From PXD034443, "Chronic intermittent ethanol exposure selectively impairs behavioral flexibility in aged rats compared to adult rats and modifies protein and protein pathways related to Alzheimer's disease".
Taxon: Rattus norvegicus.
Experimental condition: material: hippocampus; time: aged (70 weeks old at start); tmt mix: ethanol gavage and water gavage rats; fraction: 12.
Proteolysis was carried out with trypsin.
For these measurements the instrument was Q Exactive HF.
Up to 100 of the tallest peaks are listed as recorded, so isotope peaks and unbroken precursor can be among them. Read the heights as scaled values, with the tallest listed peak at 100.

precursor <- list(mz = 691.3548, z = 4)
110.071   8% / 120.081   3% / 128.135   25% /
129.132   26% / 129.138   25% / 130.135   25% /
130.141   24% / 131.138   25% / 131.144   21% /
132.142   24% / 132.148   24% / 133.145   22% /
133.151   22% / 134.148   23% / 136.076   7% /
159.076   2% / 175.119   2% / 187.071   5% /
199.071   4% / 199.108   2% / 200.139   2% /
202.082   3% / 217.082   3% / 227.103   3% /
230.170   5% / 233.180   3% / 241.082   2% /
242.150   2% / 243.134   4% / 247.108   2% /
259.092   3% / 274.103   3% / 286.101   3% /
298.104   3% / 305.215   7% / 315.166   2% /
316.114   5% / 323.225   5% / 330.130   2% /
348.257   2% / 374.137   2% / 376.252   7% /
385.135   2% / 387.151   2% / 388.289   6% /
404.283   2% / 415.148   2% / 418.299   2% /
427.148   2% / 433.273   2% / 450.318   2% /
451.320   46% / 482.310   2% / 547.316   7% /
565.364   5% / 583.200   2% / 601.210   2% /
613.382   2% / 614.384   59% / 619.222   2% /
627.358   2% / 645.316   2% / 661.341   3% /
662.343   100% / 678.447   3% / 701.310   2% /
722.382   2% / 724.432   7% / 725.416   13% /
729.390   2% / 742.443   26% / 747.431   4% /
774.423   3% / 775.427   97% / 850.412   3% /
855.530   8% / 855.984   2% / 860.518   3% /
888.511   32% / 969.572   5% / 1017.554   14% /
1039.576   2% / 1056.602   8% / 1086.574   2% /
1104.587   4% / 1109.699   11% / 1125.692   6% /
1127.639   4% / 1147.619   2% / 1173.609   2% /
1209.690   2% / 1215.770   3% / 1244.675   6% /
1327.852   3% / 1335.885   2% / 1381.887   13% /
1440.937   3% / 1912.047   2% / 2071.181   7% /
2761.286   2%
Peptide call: (+304.21)-AGNDLIESSEGEEASNLQYK(+304.21)
Probability: 99%
Other possibilities: none in contention
PTMs: a TMTpro tag on the N-terminus and a TMTpro tag on K20 | Chemical formula: C105[13C]14H190N26[15N]4O44 | Calculated monoisotopic mass: 2761.3903 Da | Precursor mass error: -0.1 ppm | Backbone bonds with an ion: 15 of 19 | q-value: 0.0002 | Measured neutral mass: 2761.390 Da | Stretches of unproven order: S9-E13
What each peak is:
662.343 b4
775.427 b5
614.384 y2
451.320 y1
888.511 b6
742.443 y3
129.132 tag reporter
131.138 tag reporter
128.135 tag reporter
130.135 tag reporter
129.138 tag reporter
132.148 tag reporter
132.142 tag reporter
130.141 tag reporter
134.148 tag reporter
133.145 tag reporter
133.151 tag reporter
131.144 tag reporter
1017.554 b7
725.416 y3-NH3
855.530 y4
1056.602 y6
305.215 intact tag
136.076 imm(Y)
376.252 b1
724.432 y3-H2O
547.316 b3
187.071 int EG
969.572 y5
316.114 int EGE
199.071 int ES-H2O
243.134 int IE
747.431 a5
1104.587 b8
1127.639 y7
217.082 int ES
259.092 int EE
202.082 int SN
298.104 int EGE-H2O
860.518 a6
274.103 int SEG
241.082 int EE-H2O
433.273 b2
159.076 int AS
1039.576 y6-NH3
242.150 int LQ
1086.574 b8-H2O
315.166 int SNL
387.151 int GEEA
1173.609 b9-H2O
645.316 b4-NH3
348.257 a1
330.130 int EEA